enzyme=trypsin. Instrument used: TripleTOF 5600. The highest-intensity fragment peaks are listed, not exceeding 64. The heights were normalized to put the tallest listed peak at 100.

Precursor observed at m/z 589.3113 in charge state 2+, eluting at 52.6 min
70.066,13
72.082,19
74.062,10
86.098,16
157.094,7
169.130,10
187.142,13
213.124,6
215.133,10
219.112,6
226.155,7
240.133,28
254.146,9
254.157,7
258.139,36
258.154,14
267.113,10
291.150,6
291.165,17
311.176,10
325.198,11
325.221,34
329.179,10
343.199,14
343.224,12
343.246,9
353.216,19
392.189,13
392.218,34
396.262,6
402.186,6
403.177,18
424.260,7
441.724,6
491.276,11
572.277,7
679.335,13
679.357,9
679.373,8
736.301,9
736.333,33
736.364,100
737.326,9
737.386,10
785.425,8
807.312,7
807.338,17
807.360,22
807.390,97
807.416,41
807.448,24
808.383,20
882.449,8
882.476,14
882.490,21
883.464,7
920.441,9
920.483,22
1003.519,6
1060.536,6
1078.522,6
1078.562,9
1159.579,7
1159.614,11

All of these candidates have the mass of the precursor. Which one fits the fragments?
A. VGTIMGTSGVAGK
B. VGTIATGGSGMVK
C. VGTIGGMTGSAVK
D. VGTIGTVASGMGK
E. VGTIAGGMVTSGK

Answer: E, VGTIAGGMVTSGK. Matched b and y ions by option: 5 for A, 6 for B, 5 for C, 6 for D and 10 for E.

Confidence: 99%
Annotation: y8 at 736.364; y9 at 807.390; b3 at 258.139; y4 at 392.218; b3-18 at 240.133; y10 at 920.483; y9 iso1 at 808.383; imm. V at 72.082; b4-18 at 353.216; y3 at 291.165; imm. L/I at 86.098; int GTIA at 343.199; int TI-28 at 187.142; y7 at 679.335; y5 at 491.276; imm. T at 74.062; int TI at 215.133; y12 at 1078.562; b2 at 157.094; b5-18 at 424.260; y12-18 at 1060.536; y11-18 at 1003.519